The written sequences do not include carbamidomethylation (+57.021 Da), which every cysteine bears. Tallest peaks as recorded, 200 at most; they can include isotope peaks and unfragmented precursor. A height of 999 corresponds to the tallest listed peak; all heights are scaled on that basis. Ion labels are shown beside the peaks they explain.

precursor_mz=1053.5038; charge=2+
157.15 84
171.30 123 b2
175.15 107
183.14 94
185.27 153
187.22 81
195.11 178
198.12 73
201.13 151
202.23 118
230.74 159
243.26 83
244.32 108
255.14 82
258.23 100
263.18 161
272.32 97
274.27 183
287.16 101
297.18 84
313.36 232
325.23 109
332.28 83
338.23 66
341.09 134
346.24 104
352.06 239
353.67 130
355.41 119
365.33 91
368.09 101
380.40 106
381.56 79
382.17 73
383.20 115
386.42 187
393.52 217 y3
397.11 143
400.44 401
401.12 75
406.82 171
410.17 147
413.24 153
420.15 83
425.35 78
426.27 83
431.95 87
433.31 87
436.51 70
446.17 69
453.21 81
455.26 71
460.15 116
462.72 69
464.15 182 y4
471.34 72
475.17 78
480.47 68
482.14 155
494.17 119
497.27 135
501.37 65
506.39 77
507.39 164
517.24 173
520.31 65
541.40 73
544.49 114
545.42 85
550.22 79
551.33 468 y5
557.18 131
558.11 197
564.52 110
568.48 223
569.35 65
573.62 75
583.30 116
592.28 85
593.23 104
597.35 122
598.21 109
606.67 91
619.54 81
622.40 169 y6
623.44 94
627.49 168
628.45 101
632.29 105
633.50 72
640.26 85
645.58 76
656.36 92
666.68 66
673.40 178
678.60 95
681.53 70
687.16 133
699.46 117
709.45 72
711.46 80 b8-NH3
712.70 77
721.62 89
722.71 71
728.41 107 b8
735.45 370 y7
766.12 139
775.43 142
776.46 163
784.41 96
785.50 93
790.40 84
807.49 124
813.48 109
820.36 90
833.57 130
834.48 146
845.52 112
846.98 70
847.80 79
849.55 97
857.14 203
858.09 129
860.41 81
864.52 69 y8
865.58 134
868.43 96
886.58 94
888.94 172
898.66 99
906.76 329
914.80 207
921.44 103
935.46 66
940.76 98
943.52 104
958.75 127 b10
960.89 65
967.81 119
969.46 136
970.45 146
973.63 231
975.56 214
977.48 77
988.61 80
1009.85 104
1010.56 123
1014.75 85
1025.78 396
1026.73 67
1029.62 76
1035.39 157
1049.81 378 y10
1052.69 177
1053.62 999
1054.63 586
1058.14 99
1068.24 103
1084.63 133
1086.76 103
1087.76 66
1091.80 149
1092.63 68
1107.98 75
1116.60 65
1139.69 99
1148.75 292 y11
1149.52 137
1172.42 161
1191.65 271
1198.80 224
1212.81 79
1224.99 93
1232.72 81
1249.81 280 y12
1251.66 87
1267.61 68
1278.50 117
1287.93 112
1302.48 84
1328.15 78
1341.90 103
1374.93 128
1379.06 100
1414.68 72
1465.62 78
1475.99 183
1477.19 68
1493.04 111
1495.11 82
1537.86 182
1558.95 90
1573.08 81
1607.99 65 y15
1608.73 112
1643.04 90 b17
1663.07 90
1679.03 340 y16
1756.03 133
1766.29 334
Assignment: VAGISANDETVGQEIASAMDK
Posterior probability: 99%
Other contenders: none
PTMs: none; Molecular formula: C86H144N24O35S; Calculated mass: 2104.9947 Da; Matched intensity: 13%; Residues whose order the peaks leave open: V1-A2, G3-S5, N7-D8, G12-Q13, M19-K21

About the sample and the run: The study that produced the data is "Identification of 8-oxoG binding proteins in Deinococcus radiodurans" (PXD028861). The sample originates from Deinococcus radiodurans R1 = ATCC 13939 = DSM 20539. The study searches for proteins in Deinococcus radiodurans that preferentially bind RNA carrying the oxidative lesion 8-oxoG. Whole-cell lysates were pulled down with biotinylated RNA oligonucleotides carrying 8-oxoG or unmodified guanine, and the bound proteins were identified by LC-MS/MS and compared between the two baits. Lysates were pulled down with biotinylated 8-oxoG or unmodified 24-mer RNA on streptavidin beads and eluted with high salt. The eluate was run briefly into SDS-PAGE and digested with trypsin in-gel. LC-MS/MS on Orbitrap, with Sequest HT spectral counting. Experimental condition: strain: R1 (ATCC 13939); material: whole-cell lysate; genotype: wild type; treatment: 8-oxoG-modified RNA bait; medium: TGY; time: harvested at OD600 0.8; extract: RNA affinity pull-down eluate. Protease used: trypsin. Fragmentation type: HCD. Low-resolution MS/MS; allow 0.5 m/z on fragment masses.